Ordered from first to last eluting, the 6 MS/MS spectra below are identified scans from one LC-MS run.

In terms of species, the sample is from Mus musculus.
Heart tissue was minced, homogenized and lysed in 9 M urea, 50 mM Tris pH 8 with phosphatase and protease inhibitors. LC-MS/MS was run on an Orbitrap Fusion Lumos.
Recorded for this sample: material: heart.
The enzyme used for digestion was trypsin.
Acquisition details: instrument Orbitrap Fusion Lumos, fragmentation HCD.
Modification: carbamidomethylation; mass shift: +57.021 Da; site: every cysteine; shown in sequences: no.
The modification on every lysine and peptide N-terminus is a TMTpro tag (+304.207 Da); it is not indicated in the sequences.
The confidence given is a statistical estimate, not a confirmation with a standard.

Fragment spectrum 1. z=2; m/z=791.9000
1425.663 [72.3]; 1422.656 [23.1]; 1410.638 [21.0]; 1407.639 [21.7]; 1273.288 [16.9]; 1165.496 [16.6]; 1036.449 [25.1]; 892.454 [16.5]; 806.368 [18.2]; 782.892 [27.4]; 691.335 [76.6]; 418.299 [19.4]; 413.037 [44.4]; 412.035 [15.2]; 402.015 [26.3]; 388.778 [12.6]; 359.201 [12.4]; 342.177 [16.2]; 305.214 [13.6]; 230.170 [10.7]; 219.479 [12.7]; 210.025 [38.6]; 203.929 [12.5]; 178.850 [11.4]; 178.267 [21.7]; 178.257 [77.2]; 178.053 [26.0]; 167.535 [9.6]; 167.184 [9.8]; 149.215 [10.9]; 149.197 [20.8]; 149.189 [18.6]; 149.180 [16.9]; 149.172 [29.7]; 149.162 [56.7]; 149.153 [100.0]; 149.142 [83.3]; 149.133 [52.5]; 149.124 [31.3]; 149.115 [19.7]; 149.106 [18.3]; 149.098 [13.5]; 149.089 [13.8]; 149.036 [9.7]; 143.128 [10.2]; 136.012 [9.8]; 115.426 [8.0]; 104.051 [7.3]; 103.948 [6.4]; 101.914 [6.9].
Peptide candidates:
  LETEDTSGSPSR (prob. 90%)
Chemical formula: C58[13C]7H108N16[15N]2O27 | Calculated mass: 1581.7807 Da | Bond coverage: 5 of 11 | Protein: Lamin-B2 (Lmnb2, P21619)
Ions assigned: 359.201 y3+ | 691.335 y7+ | 806.368 y8+ | 1036.449 y10+ | 1165.496 y11+ | 418.299 b1+ | 892.454 b5+ | 342.177 y3-NH3+ | 782.892 precursor-H2O++ | 305.214 intact tag

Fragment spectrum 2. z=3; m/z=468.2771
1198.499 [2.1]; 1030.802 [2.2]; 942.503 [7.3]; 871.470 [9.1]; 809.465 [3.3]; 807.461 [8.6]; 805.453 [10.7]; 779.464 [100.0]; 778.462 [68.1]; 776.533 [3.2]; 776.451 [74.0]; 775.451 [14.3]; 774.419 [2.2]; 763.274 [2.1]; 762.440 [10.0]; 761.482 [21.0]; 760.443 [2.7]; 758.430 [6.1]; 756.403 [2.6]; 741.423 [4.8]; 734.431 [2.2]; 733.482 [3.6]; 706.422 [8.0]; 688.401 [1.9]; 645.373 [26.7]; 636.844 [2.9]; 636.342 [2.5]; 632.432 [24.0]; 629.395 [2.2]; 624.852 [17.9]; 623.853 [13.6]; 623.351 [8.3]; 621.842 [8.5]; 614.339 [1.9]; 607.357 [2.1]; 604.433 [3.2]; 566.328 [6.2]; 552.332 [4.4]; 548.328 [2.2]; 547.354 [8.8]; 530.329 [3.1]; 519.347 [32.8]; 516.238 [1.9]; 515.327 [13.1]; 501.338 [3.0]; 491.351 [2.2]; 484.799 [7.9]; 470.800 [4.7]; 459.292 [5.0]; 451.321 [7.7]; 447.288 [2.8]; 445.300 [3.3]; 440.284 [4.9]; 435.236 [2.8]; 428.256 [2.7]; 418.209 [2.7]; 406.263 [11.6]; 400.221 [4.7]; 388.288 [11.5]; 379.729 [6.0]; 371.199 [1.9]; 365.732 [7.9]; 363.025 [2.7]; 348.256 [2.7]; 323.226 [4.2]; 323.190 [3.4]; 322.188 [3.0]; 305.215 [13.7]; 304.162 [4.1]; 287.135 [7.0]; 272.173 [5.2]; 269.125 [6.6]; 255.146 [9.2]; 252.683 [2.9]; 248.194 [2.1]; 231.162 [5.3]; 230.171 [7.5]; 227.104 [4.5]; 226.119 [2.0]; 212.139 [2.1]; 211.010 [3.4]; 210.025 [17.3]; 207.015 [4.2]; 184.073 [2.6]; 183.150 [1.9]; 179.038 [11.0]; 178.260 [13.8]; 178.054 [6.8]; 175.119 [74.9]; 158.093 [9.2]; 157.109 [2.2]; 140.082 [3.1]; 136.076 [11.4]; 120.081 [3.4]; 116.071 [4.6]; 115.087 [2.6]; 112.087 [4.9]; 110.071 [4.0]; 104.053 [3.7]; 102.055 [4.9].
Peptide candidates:
  RAPEPLYPR (prob. 99%)
Chemical formula: C58[13C]7H104N16[15N]2O16 | Calculated mass: 1401.8053 Da | Bond coverage: 8 of 8 | Protein: DnaJ homolog subfamily B member 5 (Dnajb5, O89114)
Ions assigned: 175.119 y1+ | 272.173 y2+ | 435.236 y3+ | 645.373 y5+ | 323.190 y5++ | 774.419 y6+ | 871.470 y7+ | 942.503 y8+ | 231.162 b1++ | 379.729 b4++ | 428.256 b5++ | 484.799 b6++ | 566.328 b7++ | 157.109 y1-H2O+ | 158.093 y1-NH3+ | 255.146 y2-NH3+ | 418.209 y3-NH3+ | 756.403 y6-H2O+ | 515.327 b2-NH3+ | 741.423 b4-NH3+ | 102.055 E immonium | 112.087 R-NH3 immonium | 136.076 Y immonium | 305.215 intact tag

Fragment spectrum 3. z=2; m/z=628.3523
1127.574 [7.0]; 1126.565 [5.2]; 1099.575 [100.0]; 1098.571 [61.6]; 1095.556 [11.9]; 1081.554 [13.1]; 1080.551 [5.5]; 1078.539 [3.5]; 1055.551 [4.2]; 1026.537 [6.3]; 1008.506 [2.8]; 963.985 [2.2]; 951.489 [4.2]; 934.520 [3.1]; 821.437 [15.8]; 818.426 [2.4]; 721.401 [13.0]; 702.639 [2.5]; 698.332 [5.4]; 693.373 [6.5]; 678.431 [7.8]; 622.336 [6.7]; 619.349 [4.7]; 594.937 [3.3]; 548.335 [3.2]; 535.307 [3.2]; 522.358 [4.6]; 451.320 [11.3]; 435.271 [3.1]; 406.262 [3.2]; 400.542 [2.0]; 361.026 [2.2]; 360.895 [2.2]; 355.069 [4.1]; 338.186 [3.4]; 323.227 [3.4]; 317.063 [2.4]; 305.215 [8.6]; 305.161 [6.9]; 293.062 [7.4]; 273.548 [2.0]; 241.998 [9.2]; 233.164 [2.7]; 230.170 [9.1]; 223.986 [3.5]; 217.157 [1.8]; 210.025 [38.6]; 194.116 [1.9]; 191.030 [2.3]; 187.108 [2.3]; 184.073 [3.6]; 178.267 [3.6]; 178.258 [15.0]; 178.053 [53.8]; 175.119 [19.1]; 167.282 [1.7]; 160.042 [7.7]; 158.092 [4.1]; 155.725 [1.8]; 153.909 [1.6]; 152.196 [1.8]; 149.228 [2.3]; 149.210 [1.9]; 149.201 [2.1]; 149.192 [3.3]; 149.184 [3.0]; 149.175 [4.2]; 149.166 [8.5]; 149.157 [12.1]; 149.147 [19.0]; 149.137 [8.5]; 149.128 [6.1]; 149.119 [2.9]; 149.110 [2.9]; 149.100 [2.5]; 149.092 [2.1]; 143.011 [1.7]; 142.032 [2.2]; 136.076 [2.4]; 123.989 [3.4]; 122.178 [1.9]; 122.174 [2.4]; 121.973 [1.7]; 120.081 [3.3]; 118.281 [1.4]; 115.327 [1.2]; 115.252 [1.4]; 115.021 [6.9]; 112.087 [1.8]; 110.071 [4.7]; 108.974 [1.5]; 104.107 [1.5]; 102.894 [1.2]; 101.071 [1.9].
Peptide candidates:
  TESAQLFR (prob. 90%)
Chemical formula: C49[13C]7H91N13[15N]2O17 | Calculated mass: 1254.6893 Da | Bond coverage: 7 of 7 | Protein: Sodium/hydrogen exchanger 9 (Slc9a9, Q8BZ00)
Ions assigned: 175.119 y1+ | 435.271 y3+ | 721.401 y6+ | 406.262 b1+ | 535.307 b2+ | 622.336 b3+ | 693.373 b4+ | 821.437 b5+ | 934.520 b6+ | 158.092 y1-NH3+ | 305.161 y2-NH3+ | 619.349 precursor-H2O++ | 101.071 Q immonium | 112.087 R-NH3 immonium | 120.081 F immonium | 305.215 intact tag

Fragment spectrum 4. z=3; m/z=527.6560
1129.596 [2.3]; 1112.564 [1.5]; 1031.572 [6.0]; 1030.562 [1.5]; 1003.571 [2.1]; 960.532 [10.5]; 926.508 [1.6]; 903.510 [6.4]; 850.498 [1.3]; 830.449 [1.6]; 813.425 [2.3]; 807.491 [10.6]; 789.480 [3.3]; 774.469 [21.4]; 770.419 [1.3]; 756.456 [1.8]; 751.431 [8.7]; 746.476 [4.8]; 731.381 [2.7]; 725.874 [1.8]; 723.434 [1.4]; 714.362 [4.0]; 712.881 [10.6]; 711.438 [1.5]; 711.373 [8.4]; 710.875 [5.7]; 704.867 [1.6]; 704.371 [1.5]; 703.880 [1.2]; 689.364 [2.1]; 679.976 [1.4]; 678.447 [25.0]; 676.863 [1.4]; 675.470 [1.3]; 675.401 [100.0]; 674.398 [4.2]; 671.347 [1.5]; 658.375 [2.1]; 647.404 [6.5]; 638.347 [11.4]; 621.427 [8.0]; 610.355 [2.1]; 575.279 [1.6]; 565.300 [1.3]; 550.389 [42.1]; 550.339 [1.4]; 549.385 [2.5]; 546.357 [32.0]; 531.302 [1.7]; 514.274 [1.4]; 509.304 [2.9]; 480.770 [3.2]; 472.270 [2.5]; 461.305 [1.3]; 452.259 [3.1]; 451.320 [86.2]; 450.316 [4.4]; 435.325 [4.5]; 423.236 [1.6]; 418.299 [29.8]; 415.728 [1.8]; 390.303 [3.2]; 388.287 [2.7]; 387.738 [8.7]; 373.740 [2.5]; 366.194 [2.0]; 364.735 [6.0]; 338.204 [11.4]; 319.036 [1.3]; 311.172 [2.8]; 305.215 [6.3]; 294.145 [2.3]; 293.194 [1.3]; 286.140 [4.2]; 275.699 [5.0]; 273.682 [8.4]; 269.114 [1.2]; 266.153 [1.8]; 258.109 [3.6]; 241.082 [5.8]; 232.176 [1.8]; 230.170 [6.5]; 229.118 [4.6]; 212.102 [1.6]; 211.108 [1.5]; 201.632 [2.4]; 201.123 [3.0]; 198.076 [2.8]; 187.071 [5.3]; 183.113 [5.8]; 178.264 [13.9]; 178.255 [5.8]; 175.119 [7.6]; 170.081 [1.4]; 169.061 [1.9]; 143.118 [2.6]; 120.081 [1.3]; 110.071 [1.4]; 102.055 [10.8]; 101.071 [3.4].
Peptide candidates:
  LQEVEGAVK (prob. 99%)
Chemical formula: C58[13C]14H123N13[15N]4O21 | Calculated mass: 1579.9431 Da | Bond coverage: 8 of 8 | Protein: Myosin-11 (Myh11, O08638)
Ions assigned: 451.320 y1+ | 550.389 y2+ | 275.699 y2++ | 621.427 y3+ | 678.447 y4+ | 807.491 y5+ | 418.299 b1+ | 546.357 b2+ | 675.401 b3+ | 774.469 b4+ | 903.510 b5+ | 960.532 b6+ | 1031.572 b7+ | 789.480 y5-H2O+ | 509.304 y7-H2O++ | 658.375 b3-NH3+ | 756.456 b4-H2O+ | 390.303 a1+ | 647.404 a3+ | 746.476 a4+ | 1003.571 a7+ | 169.061 internal EG-H2O | 187.071 internal EG | 201.123 internal EV-CO | 211.108 internal EV-H2O | 229.118 internal EV | 258.109 internal QE | 286.140 internal VEG | 101.071 Q immonium | 102.055 E immonium | 305.215 intact tag

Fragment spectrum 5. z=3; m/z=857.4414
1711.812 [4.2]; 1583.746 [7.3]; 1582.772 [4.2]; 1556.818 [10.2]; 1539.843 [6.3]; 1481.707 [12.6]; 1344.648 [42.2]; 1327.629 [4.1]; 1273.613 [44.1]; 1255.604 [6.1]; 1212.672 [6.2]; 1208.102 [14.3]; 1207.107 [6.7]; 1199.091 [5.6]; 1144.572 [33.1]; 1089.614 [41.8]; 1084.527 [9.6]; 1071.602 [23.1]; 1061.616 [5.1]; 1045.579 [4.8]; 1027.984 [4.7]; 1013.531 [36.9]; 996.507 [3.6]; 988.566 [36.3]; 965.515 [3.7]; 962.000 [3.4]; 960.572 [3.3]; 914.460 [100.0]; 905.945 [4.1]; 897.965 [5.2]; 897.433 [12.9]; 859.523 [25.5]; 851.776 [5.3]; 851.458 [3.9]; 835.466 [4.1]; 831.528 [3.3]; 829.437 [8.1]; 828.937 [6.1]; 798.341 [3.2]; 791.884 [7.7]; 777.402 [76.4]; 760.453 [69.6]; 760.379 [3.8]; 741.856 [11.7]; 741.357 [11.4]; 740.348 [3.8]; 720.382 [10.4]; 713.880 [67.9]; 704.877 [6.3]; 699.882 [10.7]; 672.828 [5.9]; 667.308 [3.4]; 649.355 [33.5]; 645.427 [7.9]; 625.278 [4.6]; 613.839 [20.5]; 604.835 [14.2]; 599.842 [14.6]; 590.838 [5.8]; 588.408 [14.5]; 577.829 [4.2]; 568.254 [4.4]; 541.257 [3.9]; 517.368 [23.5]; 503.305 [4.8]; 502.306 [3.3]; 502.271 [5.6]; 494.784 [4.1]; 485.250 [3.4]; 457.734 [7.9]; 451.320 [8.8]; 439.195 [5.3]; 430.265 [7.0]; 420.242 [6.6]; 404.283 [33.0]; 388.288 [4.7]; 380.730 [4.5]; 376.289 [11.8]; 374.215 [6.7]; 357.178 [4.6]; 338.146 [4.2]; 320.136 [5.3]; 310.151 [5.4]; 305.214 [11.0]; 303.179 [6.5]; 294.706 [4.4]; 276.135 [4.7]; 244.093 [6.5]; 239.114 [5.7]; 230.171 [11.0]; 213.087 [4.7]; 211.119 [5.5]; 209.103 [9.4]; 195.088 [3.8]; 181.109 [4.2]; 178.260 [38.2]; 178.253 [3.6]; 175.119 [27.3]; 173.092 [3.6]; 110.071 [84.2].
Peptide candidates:
  VLAGDVETHAEMVHGAFQAQR (prob. 99%)
Chemical formula: C105[13C]7H177N31[15N]2O34S | Calculated mass: 2569.3032 Da | Bond coverage: 19 of 20 | Protein: Adenylyl cyclase-associated protein 2 (Cap2, Q9CYT6)
Ions assigned: 175.119 y1+ | 303.179 y2+ | 374.215 y3+ | 502.271 y4+ | 720.382 y6+ | 777.402 y7+ | 914.460 y8+ | 457.734 y8++ | 1013.531 y9+ | 1144.572 y10+ | 1273.613 y11+ | 1344.648 y12+ | 672.828 y12++ | 1481.707 y13+ | 741.357 y13++ | 791.884 y14++ | 1711.812 y15+ | 905.945 y16++ | 404.283 b1+ | 517.368 b2+ | 588.408 b3+ | 645.427 b4+ | 760.453 b5+ | 859.523 b6+ | 988.566 b7+ | 1089.614 b8+ | 613.839 b9++ | 649.355 b10++ | 713.880 b11++ | 828.937 b13++ | 485.250 y4-NH3+ | 760.379 y7-NH3+ | 897.433 y8-NH3+ | 996.507 y9-NH3+ | 1255.604 y11-H2O+ | 1327.629 y12-NH3+ | 1071.602 b8-H2O+ | 604.835 b9-H2O++ | 704.877 b11-H2O++ | 376.289 a1+ | 831.528 a6+ | 960.572 a7+ | 1061.616 a8+ | 851.776 precursor-NH3+++ | 181.109 internal HA-CO | 195.088 internal HG | 209.103 internal HA | 211.119 internal TH-CO | 239.114 internal TH | 244.093 internal AGD | 276.135 internal FQ | 310.151 internal THA | 320.136 internal HAE-H2O | 338.146 internal HAE | 357.178 internal LAGD | 439.195 internal ETHA | 110.071 H immonium | 305.214 intact tag | 741.856 y13++ 13C | 829.437 b13++ 13C

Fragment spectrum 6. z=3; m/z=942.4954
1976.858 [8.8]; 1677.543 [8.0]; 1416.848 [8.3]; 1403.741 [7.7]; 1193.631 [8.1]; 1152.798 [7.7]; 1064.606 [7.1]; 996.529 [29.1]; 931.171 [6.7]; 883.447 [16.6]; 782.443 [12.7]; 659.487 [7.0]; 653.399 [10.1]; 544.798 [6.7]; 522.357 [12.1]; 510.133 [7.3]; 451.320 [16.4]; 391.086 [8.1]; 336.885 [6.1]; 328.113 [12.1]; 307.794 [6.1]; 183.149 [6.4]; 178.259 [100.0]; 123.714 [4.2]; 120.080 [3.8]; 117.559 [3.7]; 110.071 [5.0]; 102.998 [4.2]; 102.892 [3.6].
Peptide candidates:
  QSSFEIPDDVPLPAGWEMAK (prob. 90%)
Chemical formula: C116[13C]14H199N25[15N]4O38S | Calculated mass: 2824.4603 Da | Bond coverage: 7 of 19 | Protein: Transcriptional coactivator YAP1 (Yap1, P46938)
Ions assigned: 451.320 y1+ | 522.357 y2+ | 653.399 y3+ | 782.443 y4+ | 1193.631 y8+ | 883.447 b5+ | 996.529 b6+ | 328.113 internal PDD | 120.080 F immonium